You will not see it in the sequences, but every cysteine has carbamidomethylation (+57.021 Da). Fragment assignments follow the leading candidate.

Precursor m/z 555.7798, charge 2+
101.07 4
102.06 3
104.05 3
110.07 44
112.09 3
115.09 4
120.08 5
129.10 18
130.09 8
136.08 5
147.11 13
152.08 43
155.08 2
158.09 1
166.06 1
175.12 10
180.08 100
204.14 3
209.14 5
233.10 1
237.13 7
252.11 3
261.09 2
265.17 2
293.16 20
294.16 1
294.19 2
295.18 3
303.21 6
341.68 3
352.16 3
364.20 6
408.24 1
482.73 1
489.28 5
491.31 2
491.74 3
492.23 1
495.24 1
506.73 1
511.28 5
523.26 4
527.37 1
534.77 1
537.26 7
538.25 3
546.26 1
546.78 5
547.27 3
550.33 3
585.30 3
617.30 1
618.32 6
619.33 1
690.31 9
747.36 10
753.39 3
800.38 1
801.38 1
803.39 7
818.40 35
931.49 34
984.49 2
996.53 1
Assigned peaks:
- y1 +K, 147.11
- y2 +R, 303.21
- y4 +AD, 489.28
- y5 +E, 618.32
- y6 +E, 747.36
- y7 +A, 818.40
- y8 +I, 931.49
- b1 +(+42.01)-H, 180.08
- b2 +I, 293.16
- b3 +A, 364.20
- b8 2+, 482.73
- y1-H2O, 129.10
- y1-NH3, 130.09
- y7-NH3, 801.38
- a1, 152.08
- a2, 265.17
- p-H2O 2+, 546.78
- p-NH3 2+, 547.27
- E immonium, 102.06
- H immonium, 110.07
- R-NH3 immonium, 112.09
Best hit: (+42.01)-HIAEEADRK
Confidence: very high
Share of listed intensity explained: 73%
Order not shown by the fragments: A6-D7

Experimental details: Biological source: Homo sapiens. Sample details: material: cells; extract: HLA class I bound peptides (immunoprecipitation); fraction: SCX fraction 2. Dissociation method: HCD.